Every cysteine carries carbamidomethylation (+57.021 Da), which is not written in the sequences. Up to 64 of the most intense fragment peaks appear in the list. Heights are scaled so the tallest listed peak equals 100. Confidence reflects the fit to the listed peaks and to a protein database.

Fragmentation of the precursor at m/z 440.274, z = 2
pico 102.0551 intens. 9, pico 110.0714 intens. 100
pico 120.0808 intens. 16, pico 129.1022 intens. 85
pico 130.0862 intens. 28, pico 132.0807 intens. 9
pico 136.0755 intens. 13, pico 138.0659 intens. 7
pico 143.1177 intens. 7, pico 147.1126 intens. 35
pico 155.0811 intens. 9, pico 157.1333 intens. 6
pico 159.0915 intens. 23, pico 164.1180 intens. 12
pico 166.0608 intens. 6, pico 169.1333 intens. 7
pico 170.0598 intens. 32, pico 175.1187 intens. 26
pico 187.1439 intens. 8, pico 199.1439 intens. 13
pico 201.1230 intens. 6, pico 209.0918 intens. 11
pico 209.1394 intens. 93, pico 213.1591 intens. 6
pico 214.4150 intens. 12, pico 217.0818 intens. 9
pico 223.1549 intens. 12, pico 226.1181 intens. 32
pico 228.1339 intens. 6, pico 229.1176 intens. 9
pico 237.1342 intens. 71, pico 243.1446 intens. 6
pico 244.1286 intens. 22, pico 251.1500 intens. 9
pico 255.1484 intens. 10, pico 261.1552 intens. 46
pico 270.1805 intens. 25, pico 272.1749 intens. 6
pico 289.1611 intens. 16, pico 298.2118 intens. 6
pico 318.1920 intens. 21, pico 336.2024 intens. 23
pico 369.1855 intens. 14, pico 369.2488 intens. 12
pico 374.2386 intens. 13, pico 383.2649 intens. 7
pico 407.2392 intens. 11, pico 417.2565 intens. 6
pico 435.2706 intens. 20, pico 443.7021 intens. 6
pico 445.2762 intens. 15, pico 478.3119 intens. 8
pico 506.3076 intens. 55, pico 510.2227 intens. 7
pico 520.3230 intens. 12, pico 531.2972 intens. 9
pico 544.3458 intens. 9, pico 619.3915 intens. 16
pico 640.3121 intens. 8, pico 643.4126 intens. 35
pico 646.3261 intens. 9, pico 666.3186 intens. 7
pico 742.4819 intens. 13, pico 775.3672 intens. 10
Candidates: {"HVVVAINK": 0.99}
Formula: C40H70N12O10
Calculated mass: 878.5338 Da
Intensity explained: 65%
Backbone bonds with an ion: 7 of 7
Residues the ladder does not order: none
Fragment ions: [(110.0714, "Imm-H"), (129.1022, "y1-H2O"), (130.0862, "y1-NH3"), (147.1126, "y1"), (199.1439, "internal-VV"), (209.1394, "a2"), (228.1339, "internal-IN"), (237.1342, "b2"), (243.1446, "y2-H2O"), (244.1286, "y2-NH3"), (261.1552, "y2"), (270.1805, "internal-VVA"), (298.2118, "internal-VVV"), (318.1920, "b3-H2O"), (336.2024, "b3"), (369.2488, "internal-VVVA"), (374.2386, "y3"), (383.2649, "internal-VVAI"), (417.2565, "b4-H2O"), (435.2706, "b4"), (445.2762, "y4"), (478.3119, "a5"), (506.3076, "b5"), (544.3458, "y5"), (619.3915, "b6"), (643.4126, "y6"), (742.4819, "y7")]

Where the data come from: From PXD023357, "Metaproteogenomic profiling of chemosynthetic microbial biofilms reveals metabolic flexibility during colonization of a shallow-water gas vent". Experimental condition: organism: microbial mat metagenome (Epsilon- and Gammaproteobacteria); material: filamentous microbial biofilm; setting: shallow-water marine gas vent, about 3 m depth; extract: total protein, Laemmli buffer and urea, in-gel trypsin digest; method: label-free nanoLC-MS/MS, C18, Q Exactive HF, data-dependent acquisition. Proteolytic enzyme: trypsin.